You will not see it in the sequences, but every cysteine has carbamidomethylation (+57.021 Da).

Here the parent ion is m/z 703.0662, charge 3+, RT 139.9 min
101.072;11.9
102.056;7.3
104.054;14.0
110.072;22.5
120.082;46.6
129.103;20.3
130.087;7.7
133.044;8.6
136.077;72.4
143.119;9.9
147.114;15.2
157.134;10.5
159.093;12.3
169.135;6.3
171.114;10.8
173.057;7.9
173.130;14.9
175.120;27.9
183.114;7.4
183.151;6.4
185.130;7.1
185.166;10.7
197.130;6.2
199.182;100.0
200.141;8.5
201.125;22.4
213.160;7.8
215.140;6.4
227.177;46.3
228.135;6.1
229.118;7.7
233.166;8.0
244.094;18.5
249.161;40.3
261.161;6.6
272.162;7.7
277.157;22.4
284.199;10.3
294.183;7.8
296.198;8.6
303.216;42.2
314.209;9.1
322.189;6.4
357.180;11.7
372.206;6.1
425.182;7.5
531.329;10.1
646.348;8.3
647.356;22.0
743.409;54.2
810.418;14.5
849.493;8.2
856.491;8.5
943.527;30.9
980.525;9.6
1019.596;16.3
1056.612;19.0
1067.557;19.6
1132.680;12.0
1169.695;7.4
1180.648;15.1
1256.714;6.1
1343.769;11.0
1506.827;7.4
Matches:
- LISSSIYSSLLSIPDIDKR | 0.99
Modified residues: none
Mass error: +9.3 ppm
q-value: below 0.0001
Organism: Candida albicans
Neutral mass: 2106.177 Da
Stretches of unproven order: S4-I6, P14-D15, I16-D17
Peak identities:
* 199.182 = a2
* 136.077 = immonium Y
* 743.409 = y6
* 227.177 = b2
* 303.216 = y2
* 249.161 = internal IY-CO
* 943.527 = y8
* 175.120 = y1
* 277.157 = internal IY
* 201.125 = internal IS
* 1056.612 = y9
* 173.130 = internal IS-CO
* 1343.769 = y12
* 531.329 = y4
* 314.209 = b3
* 296.198 = b3-H2O
* 856.491 = y7
* 229.118 = internal DI
* 1169.695 = y10
* 183.114 = internal IS-H2O
* 1506.827 = y13
* 372.206 = y6++

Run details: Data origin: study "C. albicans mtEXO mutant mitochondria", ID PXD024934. The biological source of the sample is Candida albicans. Sample conditions: material: isolated mitochondria; extract: FASP trypsin digest. The digestion used trypsin. Acquired on LTQ Orbitrap Elite with HCD.